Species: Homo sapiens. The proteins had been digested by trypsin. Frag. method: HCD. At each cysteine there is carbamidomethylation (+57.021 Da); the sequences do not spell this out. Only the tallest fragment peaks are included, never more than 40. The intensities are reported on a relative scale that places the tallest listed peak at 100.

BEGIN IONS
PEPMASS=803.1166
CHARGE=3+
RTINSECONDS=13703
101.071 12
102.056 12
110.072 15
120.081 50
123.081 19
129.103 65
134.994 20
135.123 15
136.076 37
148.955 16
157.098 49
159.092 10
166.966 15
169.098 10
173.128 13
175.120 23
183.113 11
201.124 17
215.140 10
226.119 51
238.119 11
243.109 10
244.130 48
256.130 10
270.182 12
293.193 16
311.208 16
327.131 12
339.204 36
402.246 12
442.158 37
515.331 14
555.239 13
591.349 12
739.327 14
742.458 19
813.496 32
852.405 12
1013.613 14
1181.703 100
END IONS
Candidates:
#1 [Carbamyl]-LSLPDNDLTTLPASIANLINLR, 90%
Modifications: carbamylation on the N-terminus; Molecular formula: C105H179N29O35; Bond coverage: 9 of 21; Protein's organism: Homo sapiens
Fragment assignments: 129.103 a1, 157.098 b1, 169.098 int. PA, 173.128 int. SL-CO, 175.120 y1, 183.113 int. SL-H2O, 201.124 int. SL, 215.140 int. LT, 226.119 b2-H2O, 238.119 int. PAS-H2O, 244.130 b2, 256.130 int. PAS, 327.131 int. PDN, 339.204 b3-H2O, 402.246 y3, 442.158 int. PDND, 515.331 y4, 555.239 int. PDNDL, 591.349 y11++, 742.458 y6, 813.496 y7, 1013.613 y9, 1181.703 y11